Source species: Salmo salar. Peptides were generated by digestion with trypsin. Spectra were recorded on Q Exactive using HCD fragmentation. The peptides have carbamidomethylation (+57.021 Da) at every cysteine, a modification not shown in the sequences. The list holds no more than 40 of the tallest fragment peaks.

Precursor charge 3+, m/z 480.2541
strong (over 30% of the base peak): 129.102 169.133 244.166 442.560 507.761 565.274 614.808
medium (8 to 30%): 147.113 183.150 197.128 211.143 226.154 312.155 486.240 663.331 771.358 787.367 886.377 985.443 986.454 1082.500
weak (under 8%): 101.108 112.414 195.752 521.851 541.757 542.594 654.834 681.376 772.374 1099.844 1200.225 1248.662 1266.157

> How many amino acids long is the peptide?
13 residues in total.

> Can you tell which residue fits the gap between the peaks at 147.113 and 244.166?
A difference of 97.053 is observed; it matches proline (P), residue mass 97.053.

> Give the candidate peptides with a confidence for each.
LPVDARPCTGQPK
Estimated confidence: high

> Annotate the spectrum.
{"y2": 244.166, "y11^2": 614.808, "y9^2": 507.761, "int PV-CO": 169.133, "y10^2": 565.274, "y12^3": 442.560, "y1-H2O": 129.102, "y2-H2O": 226.154, "y12^2": 663.331, "y1": 147.113, "a2": 183.150, "int PVD": 312.155, "b2": 211.143, "int PV": 197.128, "imm(K)": 101.108}